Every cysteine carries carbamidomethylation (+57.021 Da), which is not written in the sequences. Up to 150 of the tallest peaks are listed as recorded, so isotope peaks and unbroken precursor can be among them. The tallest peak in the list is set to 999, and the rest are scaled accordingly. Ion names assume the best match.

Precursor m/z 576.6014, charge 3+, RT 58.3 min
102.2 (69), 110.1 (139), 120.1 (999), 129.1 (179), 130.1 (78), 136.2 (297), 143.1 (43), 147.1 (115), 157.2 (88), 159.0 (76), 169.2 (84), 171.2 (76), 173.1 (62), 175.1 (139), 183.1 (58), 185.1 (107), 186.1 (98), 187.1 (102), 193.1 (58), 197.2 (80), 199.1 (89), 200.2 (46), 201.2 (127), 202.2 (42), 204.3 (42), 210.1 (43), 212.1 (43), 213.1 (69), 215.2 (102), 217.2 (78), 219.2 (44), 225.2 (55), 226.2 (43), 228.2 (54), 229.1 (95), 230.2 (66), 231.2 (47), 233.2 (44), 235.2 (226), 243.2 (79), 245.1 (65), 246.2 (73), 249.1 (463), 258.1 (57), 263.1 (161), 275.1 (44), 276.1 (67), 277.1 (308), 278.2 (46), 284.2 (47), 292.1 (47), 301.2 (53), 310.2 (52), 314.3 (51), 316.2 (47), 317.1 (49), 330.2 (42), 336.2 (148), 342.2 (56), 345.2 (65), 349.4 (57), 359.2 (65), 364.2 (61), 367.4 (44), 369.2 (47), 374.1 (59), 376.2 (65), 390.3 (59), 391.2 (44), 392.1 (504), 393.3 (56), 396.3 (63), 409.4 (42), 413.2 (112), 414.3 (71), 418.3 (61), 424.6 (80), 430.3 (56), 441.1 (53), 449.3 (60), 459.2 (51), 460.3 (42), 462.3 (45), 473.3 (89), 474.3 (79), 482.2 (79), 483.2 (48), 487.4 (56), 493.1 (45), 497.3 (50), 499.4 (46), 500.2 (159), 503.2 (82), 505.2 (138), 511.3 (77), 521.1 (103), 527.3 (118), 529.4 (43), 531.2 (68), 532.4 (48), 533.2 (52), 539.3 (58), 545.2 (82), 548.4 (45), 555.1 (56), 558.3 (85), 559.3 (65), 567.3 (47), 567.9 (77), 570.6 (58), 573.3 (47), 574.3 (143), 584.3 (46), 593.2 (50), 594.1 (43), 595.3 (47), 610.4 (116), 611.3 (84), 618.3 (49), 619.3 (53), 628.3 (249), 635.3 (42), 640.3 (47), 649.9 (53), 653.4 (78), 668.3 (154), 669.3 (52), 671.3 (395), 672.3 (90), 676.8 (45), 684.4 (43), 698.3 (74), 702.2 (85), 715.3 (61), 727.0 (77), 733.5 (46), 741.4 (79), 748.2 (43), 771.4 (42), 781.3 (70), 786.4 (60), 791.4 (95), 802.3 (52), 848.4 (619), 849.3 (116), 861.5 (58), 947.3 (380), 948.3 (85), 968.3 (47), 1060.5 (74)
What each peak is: 147.1 y1 +K, 276.1 y2 +E, 413.2 y3 +H, 500.2 y4 +S, 628.3 y5 +Q, 791.4 y6 +Y, 848.4 y7 +G, 424.6 y7++, 947.3 y8 +V, 1060.5 y9 +I, 277.1 b2 +FE, 392.1 b3 +D, 539.3 b4 +F, 668.3 b5 +E, 781.3 b6 +I, 129.1 y1-H2O, 610.4 y5-H2O, 249.1 a2, 364.2 a3, 110.1 immonium H, 120.1 immonium F, 136.2 immonium Y, 393.3 b3 isotope, 669.3 b5 isotope, 849.3 y7 isotope, 948.3 y8 isotope
Plausible peptides:
- FEDFEIVGYQSHEK: very strong, 99%
Elemental formula: C79H110N18O26 | Theoretical neutral mass: 1726.7839 Da | Error: -0.9 ppm | Bond coverage: 12 of 13 | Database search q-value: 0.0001 | Protein: thymidylate synthase (SPN3US_0229, G5DEX2) | Protein positions: 318-331 | Species: Salmonella phage | Precursor neutral mass: 1726.782 Da | Residues whose order the peaks leave open: F1-E2

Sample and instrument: This sample is of Salmonella phage SPN3US origin. Sample conditions: material: cells; medium: M9CA medium with glucose. The protease used was trypsin. What were the spectra measured on? Orbitrap Fusion Lumos. Fragment tolerance: 0.5 m/z.